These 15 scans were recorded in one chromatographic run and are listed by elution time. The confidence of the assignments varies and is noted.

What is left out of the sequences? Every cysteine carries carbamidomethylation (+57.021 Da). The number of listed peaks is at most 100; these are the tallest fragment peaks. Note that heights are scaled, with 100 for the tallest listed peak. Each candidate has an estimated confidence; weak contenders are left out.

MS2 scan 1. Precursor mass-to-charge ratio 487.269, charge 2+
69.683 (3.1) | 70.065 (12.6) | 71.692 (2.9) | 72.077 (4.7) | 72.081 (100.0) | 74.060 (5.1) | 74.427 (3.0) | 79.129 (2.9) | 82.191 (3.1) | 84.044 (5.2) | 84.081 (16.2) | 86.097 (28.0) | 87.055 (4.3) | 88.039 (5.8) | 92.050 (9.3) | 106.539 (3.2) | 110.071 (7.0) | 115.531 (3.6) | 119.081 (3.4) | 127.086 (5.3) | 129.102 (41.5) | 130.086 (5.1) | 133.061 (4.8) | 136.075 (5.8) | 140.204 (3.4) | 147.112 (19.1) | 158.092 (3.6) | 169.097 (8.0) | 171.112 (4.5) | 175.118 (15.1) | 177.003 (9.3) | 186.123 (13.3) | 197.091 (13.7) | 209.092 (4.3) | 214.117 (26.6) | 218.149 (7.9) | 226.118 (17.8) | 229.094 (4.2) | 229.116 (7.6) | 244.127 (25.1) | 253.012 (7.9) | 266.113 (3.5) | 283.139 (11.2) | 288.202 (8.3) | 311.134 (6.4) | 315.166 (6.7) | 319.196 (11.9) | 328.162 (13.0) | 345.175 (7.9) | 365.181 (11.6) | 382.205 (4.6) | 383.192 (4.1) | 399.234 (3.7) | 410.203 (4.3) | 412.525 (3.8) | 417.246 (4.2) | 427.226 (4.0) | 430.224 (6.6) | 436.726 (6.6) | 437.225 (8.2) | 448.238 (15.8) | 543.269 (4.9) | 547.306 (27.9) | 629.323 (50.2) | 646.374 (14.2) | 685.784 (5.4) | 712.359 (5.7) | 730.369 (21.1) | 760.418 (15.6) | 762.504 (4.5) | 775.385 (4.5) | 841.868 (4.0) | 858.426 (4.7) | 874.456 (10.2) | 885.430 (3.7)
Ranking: {"NVNVVTEAK": "confident, 98%"}
Theoretical neutral mass: 972.5240 Da
Matched intensity: 46%
Cleavages seen: 6 of 8
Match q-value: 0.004
Neutral mass: 972.523 Da
Annotated peaks: 147.11 y1; 218.15 y2; 448.24 y4; 547.31 y5; 646.37 y6; 760.42 y7; 214.12 b2; 328.16 b3; 427.23 b4; 129.10 y1-H2O; 130.09 y1-NH3; 430.22 y4-H2O; 197.09 b2-NH3; 311.13 b3-NH3; 410.20 b4-NH3; 87.06 a1; 186.12 a2; 399.23 a4; 72.08 immonium V; 74.06 immonium T; 84.04 immonium E-H2O; 84.08 immonium K-NH3

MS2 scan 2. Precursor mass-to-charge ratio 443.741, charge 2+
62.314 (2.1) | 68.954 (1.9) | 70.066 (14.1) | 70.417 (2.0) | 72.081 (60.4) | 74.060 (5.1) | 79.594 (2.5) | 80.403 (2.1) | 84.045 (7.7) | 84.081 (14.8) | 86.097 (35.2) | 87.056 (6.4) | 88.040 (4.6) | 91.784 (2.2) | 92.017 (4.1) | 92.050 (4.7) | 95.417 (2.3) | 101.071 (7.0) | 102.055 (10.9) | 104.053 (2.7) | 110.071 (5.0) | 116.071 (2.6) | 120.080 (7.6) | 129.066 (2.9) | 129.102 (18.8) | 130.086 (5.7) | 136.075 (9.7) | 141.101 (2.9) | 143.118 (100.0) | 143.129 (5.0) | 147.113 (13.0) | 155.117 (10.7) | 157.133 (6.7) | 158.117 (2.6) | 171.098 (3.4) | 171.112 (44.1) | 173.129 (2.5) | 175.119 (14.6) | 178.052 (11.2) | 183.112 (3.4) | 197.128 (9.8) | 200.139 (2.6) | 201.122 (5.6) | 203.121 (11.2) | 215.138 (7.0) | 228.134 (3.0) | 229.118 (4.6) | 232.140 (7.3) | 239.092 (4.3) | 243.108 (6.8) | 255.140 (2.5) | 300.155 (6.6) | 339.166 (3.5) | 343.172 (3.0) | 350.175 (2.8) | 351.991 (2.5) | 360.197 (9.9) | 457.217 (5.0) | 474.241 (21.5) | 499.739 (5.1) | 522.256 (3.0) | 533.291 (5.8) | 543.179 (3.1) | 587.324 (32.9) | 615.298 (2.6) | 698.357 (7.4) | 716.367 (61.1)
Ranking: unidentified
Neutral mass: 885.467 Da

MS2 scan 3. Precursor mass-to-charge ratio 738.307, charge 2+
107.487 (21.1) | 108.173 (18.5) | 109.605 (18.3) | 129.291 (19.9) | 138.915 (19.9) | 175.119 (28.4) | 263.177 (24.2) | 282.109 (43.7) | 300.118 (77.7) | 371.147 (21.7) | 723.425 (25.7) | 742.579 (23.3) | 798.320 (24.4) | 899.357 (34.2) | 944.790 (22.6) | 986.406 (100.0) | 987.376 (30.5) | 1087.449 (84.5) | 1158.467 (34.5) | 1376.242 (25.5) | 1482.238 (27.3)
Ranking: {"DTTATSTNCAYDR": "confident, 99%"}
Theoretical neutral mass: 1474.5994 Da
Matched intensity: 53%
Cleavages seen: 6 of 12
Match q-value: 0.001
Neutral mass: 1474.599 Da
Annotated peaks: 175.12 y1; 798.32 y6; 899.36 y7; 986.41 y8; 1087.45 y9; 1158.47 y10; 300.12 b3-H2O

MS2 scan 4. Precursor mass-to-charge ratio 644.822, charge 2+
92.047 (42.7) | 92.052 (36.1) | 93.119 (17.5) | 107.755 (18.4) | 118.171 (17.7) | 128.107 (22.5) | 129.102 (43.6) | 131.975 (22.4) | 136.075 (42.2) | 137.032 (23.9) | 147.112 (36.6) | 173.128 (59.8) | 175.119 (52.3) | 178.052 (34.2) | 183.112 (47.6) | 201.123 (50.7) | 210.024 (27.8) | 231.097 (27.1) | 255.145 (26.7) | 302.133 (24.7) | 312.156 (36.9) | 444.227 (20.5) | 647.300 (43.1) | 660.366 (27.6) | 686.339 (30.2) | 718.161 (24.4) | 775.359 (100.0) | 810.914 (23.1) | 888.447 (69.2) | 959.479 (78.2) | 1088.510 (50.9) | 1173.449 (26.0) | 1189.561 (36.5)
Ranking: {"VTEAIQE[Methyl]AEER": "doubtful, 30%", "VTEAIQEAE[Methyl]ER": "doubtful, 30%", "VTEAIQEAEE[Methyl]R": "doubtful, 30%"}
The doubt is over which residue is modified.
Neutral mass: 1287.629 Da
Annotated peaks (first sequence): 175.12 y1; 647.30 y5; 775.36 y6; 888.45 y7; 959.48 y8; 1189.56 y10; 201.12 b2; 183.11 b2-H2O; 312.16 b3-H2O; 173.13 a2; 231.10 internal TE; 302.13 internal TEA

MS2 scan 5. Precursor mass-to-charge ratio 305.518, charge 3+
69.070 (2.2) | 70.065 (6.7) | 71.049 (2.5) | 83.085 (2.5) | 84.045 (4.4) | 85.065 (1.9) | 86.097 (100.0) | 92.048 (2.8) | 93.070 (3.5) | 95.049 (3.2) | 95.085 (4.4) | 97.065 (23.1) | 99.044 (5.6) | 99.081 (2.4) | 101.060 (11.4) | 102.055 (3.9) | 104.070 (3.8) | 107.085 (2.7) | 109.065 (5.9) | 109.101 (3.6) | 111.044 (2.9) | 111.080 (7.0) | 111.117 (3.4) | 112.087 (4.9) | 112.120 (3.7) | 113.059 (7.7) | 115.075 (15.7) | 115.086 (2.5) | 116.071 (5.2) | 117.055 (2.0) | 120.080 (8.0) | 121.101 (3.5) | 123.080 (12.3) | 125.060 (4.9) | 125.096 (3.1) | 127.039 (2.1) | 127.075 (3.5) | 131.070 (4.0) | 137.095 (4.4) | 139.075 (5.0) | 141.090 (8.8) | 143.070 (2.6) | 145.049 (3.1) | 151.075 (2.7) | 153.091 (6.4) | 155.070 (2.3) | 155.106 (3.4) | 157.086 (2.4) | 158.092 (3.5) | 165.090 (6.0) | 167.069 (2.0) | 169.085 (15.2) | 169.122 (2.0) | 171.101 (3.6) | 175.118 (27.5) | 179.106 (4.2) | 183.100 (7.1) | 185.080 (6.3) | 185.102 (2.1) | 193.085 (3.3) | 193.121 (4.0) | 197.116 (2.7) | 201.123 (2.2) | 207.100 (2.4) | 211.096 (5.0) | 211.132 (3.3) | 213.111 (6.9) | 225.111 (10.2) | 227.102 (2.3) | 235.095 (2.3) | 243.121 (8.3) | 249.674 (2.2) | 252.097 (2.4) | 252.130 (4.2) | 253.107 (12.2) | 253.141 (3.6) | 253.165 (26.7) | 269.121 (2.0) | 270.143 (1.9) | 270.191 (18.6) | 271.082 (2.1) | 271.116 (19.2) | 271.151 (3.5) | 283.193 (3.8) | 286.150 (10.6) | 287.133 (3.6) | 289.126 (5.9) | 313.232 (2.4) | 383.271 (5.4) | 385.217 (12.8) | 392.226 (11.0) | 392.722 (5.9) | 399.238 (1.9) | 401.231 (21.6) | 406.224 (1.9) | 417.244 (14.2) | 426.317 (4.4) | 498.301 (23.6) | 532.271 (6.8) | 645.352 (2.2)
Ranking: none found
Neutral mass: 913.532 Da

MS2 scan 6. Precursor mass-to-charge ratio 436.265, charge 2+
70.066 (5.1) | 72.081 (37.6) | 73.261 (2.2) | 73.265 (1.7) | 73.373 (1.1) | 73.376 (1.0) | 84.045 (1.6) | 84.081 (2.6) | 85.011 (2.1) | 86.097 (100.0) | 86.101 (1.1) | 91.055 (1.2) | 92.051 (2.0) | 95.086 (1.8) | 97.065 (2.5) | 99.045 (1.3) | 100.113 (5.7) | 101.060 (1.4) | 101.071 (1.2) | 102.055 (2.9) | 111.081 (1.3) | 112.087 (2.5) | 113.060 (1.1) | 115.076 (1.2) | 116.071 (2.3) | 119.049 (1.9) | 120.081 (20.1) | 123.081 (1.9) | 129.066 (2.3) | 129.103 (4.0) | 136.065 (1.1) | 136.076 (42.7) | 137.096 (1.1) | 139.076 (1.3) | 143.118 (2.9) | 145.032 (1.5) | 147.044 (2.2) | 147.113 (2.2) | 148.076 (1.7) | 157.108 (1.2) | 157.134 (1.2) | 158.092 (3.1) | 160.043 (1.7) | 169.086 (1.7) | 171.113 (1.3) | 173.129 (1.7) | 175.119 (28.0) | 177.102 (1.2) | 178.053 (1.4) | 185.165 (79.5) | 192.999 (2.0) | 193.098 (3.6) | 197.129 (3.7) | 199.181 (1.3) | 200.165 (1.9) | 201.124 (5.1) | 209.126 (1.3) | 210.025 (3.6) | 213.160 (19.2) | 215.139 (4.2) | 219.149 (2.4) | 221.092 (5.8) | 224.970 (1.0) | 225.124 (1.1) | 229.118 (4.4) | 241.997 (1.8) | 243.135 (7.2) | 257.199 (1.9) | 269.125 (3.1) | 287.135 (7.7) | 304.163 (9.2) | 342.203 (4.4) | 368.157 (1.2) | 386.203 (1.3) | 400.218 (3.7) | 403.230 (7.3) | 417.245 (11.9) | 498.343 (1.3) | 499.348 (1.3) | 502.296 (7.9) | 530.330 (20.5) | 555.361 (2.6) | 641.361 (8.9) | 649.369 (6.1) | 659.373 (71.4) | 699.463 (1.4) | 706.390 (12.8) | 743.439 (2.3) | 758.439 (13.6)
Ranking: unidentified
Neutral mass: 870.515 Da

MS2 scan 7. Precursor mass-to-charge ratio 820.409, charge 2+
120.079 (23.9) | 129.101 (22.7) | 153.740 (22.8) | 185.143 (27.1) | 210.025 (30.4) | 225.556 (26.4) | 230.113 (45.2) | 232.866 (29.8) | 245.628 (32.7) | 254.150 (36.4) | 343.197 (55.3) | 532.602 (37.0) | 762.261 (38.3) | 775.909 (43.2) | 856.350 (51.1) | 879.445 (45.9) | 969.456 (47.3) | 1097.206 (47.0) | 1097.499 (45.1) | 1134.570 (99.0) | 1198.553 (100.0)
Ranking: {"LTGAVTQLYNEM[Oxidation]AGR": "fairly confident, 90%"}
Theoretical neutral mass: 1638.8036 Da
Matched intensity: 42%
Cleavages seen: 5 of 14
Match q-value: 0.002
Neutral mass: 1638.803 Da
Annotated peaks: 856.35 y7; 969.46 y8; 1097.50 y9; 1198.55 y10; 343.20 b4; 254.15 b3-H2O; 230.11 internal TGA

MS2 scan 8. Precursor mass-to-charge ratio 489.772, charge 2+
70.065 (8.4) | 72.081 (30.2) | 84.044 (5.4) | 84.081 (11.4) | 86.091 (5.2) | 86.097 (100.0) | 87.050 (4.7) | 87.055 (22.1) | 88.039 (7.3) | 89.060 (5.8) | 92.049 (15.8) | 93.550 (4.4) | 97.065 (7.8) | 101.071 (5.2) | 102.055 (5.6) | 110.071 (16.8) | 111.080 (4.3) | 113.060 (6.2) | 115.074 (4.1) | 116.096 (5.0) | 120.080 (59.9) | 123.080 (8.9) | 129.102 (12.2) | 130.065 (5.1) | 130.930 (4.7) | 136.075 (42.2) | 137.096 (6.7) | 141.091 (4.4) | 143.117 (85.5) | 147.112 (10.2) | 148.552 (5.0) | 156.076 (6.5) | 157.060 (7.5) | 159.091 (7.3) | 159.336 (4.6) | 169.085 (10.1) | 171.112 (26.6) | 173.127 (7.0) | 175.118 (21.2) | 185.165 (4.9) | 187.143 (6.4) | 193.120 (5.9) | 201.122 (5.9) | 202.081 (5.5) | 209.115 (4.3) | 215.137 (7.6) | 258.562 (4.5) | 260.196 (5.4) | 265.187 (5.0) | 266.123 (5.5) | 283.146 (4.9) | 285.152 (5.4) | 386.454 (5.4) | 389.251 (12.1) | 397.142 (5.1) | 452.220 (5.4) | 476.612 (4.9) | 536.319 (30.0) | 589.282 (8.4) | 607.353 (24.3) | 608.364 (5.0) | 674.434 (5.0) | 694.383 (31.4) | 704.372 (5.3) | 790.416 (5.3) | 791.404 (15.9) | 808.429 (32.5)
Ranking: no confident match
Neutral mass: 977.529 Da

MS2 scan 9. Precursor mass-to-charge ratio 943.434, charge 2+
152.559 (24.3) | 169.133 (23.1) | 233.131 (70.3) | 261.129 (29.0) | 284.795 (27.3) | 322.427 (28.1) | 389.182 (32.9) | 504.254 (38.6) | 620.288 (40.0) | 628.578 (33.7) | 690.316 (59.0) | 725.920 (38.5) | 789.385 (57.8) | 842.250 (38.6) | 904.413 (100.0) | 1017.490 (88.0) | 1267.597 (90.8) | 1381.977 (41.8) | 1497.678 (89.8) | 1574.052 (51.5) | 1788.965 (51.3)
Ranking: {"M[Oxidation]IQTQ[Deamidated]SYLDVADNSGAR": "fairly confident, 90%"}
Theoretical neutral mass: 1884.8524 Da
Matched intensity: 62%
Cleavages seen: 8 of 16
Neutral mass: 1884.853 Da
Annotated peaks: 504.25 y5; 690.32 y7; 789.39 y8; 904.41 y9; 1017.49 y10; 1497.68 y14; 261.13 b2; 389.18 b3; 1267.60 b11; 233.13 a2

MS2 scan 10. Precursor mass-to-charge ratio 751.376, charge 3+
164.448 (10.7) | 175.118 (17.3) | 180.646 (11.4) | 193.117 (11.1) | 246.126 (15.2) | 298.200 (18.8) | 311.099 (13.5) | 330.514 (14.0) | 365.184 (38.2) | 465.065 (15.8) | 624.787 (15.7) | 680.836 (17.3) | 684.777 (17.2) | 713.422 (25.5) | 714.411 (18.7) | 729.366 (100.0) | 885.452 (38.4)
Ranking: {"CLNGLKETYSSLGVPANSNAR isolated at M+1": "tentative, 60%", "other": "tentative, 40%"}
Neutral mass: 2251.106 Da (M+1 peak)
Annotated peaks: 175.12 y1; 729.37 y7; 365.18 y7 2+; 885.45 y9; 246.13 a2

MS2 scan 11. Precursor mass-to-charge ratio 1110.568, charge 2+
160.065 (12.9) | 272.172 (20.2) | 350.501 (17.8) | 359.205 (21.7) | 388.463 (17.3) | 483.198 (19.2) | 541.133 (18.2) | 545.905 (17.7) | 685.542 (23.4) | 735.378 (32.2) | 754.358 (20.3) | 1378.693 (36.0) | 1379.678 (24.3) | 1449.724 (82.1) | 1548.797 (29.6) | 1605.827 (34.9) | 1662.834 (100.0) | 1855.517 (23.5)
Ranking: {"GSLNSVGGVATEINSVNYVSPR": "fairly confident, 90%"}
Theoretical neutral mass: 2219.1182 Da
Matched intensity: 65%
Cleavages seen: 8 of 21
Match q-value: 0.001
Neutral mass: 2219.121 Da
Annotated peaks: 272.17 y2; 359.21 y3; 735.38 y6; 1378.69 y12; 1449.72 y13; 1548.80 y14; 1605.83 y15; 1662.83 y16

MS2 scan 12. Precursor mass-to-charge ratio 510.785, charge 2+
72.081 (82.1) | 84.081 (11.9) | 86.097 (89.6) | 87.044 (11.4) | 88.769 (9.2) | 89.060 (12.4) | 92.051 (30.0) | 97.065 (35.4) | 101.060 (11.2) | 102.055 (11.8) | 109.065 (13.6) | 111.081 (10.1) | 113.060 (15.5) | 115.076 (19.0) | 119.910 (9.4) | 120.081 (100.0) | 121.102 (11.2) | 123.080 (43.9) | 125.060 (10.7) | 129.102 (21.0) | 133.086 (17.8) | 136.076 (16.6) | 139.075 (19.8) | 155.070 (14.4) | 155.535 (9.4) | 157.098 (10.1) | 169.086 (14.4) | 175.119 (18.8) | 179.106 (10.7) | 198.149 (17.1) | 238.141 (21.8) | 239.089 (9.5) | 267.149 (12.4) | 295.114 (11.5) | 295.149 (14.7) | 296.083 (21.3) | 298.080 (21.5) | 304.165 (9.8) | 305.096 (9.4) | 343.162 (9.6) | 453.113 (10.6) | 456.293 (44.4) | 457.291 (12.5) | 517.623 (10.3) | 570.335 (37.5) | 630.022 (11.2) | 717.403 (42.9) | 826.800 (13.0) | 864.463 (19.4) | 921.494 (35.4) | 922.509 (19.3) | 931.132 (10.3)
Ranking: no reliable match
Neutral mass: 1019.555 Da

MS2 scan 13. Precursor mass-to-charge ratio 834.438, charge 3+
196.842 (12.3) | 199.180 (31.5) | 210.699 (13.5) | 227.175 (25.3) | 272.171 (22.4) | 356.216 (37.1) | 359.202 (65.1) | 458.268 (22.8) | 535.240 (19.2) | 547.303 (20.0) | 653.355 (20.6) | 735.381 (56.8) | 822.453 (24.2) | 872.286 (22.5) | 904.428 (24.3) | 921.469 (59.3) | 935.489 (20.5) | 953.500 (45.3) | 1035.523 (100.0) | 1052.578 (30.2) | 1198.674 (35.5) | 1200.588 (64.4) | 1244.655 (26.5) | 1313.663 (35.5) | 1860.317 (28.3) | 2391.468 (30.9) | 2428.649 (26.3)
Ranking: {"APLGSLNSVGGVATEINSVNYVSPR": "fairly confident, 90%"}
Theoretical neutral mass: 2500.2922 Da
Matched intensity: 48%
Cleavages seen: 9 of 24
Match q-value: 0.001
Neutral mass: 2500.292 Da
Annotated peaks: 272.17 y2; 359.20 y3; 458.27 y4; 735.38 y6; 921.47 y8; 1035.52 y9; 653.36 b7; 953.50 b11; 1052.58 b12; 935.49 b11-H2O

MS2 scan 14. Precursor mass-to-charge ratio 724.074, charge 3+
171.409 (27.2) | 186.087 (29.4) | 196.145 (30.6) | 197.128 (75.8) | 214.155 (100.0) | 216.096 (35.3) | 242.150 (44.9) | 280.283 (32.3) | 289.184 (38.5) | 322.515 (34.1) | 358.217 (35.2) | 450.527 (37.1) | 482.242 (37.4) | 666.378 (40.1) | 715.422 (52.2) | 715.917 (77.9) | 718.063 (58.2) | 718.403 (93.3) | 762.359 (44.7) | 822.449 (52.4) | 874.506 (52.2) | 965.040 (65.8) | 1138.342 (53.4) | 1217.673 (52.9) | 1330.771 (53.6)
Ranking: {"QLSQANVVITEIKNE[Methyl]TVAAK": "doubtful, 25%", "QLSQANVVITEIK[Methyl]NETVAAK": "doubtful, 10%", "other": "leaning, 65%"}
The doubt is over which residue is modified.
Neutral mass: 2169.200 Da
Annotated peaks (first sequence): 289.18 y3; 874.51 y8; 1217.67 y11; 1330.77 y12; 715.42 y13 2+; 965.04 y18 2+; 242.15 b2; 822.45 b8-H2O; 214.16 a2; 718.06 p-H2O 3+; 718.40 p-NH3 3+; 186.09 internal AN; 715.92 y13 2+ iso1

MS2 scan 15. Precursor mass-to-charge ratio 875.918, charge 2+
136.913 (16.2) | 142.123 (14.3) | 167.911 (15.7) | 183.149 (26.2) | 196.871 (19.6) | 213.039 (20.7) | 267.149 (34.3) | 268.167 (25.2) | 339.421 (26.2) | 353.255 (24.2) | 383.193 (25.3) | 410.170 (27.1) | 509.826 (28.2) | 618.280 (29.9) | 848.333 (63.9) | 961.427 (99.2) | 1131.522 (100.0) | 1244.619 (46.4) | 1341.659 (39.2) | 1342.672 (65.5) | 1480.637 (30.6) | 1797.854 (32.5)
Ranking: {"FFDPLGLLDDADQER": "fairly confident, 90%"}
Theoretical neutral mass: 1749.8210 Da
Matched intensity: 57%
Cleavages seen: 6 of 14
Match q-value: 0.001
Neutral mass: 1749.821 Da
Annotated peaks: 618.28 y5; 848.33 y7; 961.43 y8; 1131.52 y10; 1244.62 y11; 1341.66 y12; 410.17 b3; 267.15 a2; 383.19 internal DPLG

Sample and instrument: The sample: organism: bacterioplankton community (unclassified bacteria); material: seawater, 0.2-3 µm filter fraction (free-living bacteria); setting: coastal North Sea, 1 m depth, spring phytoplankton bloom; time: sampling day 7; time of day: 9 pm (late); fraction: gel slice 20. The proteins were cleaved with trypsin. Instrument: Q Exactive (fragmentation by HCD).